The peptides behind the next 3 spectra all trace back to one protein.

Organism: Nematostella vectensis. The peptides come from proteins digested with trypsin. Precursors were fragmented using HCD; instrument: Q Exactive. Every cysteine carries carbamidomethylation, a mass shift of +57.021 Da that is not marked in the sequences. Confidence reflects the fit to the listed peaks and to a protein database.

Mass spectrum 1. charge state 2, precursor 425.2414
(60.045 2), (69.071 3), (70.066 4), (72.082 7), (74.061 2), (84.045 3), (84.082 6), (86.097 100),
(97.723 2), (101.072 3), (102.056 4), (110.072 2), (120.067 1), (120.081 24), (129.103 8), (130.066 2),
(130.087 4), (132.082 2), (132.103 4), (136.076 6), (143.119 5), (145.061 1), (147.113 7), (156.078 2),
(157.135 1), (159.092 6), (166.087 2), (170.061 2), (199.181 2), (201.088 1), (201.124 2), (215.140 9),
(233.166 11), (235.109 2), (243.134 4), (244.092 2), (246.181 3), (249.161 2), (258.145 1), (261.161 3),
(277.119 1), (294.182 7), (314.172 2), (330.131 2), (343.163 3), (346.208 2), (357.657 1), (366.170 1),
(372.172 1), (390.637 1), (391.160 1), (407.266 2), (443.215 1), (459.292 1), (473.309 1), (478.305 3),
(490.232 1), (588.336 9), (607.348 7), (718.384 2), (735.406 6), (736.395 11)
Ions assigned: 147.113: y1+, 294.182: y2+, 407.266: y3+, 478.305: y4+, 607.348: y5+, 736.395: y6+, 243.134: b2+, 443.215: b4+, 129.103: y1-H2O+, 130.087: y1-NH3+, 718.384: y6-H2O+, 215.140: a2+, 201.088: EA internal, 233.166: LF-CO internal, 261.161: LF internal, 314.172: EAL internal, 330.131: EEA internal, 84.045: imm. E-H2O, 84.082: imm. K-NH3, 86.097: imm. L/I, 102.056: imm. E, 120.081: imm. F
Match: IEEALFK
Match confidence: 0.99

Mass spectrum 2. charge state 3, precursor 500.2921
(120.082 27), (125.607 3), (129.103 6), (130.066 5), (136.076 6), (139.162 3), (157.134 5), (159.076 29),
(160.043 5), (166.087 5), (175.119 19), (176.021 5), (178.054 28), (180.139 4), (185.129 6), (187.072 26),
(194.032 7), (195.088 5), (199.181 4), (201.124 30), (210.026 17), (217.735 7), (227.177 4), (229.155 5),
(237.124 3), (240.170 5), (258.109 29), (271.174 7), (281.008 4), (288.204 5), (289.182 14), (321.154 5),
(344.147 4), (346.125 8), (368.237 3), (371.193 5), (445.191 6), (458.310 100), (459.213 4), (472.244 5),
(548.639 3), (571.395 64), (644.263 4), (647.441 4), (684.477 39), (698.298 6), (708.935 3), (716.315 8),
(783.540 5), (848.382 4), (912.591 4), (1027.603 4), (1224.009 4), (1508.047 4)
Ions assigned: 175.119: y1+, 288.204: y2+, 458.310: y4+, 571.395: y5+, 684.477: y6+, 783.540: y7+, 912.591: y8+, 1027.603: y9+, 187.072: b2+, 258.109: b3+, 371.193: b4+, 472.244: b5+, 716.315: b7+, 271.174: y2-NH3+, 698.298: b7-H2O+, 159.076: a2+, 157.134: AL-CO internal, 185.129: AL internal, 199.181: IL-CO internal, 227.177: IL internal, 344.147: DEV internal, 346.125: TDE internal, 445.191: TDEV internal, 459.213: LTDE internal
Match: DAALTDEVILGLLR
Match confidence: 0.99

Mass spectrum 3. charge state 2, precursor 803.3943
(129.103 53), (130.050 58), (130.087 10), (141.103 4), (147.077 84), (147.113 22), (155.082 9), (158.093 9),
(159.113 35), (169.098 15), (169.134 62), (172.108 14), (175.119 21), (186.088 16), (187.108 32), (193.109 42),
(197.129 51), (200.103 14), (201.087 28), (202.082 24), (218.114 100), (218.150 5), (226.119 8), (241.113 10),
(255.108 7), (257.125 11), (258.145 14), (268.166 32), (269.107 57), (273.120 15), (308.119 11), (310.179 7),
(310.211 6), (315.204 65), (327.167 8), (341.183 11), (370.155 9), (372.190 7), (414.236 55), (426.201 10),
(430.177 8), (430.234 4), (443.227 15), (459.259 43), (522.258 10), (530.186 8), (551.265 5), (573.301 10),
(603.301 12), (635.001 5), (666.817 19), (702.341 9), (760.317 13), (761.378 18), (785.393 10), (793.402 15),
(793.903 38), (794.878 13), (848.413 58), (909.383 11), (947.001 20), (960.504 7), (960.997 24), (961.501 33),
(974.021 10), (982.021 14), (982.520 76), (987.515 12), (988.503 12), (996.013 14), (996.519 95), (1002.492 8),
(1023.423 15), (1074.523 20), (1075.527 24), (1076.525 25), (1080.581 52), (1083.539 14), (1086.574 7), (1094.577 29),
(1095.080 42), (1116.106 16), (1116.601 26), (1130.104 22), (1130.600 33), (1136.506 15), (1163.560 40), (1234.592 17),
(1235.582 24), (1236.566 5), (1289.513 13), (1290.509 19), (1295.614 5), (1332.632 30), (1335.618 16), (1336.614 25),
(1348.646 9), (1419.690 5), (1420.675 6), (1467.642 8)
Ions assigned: 147.113: y1+, 459.259: y5+, 573.301: y6+, 761.378: y8+, 848.413: y9+, 961.501: y10+, 1076.525: y11+, 1163.560: y12+, 1234.592: y13+, 1348.646: y14+, 1419.690: y15+, 187.108: b2+, 258.145: b3+, 372.190: b4+, 443.227: b5+, 129.103: y1-H2O+, 130.087: y1-NH3+, 169.098: b2-H2O+, 426.201: b5-NH3+, 159.113: a2+, 794.878: precursor-NH3++
Match: SVANASDISSTNPGGTK
Match confidence: 0.99

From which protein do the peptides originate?
Serine/threonine protein phosphatase 2A regulatory subunit (NEMVEDRAFT_v1g159439, A7RJB0).

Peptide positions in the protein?
DAALTDEVILGLLR (322-335), IEEALFK (368-374), SVANASDISSTNPGGTK (506-522).

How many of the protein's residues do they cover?
38 of 526 residues (7%).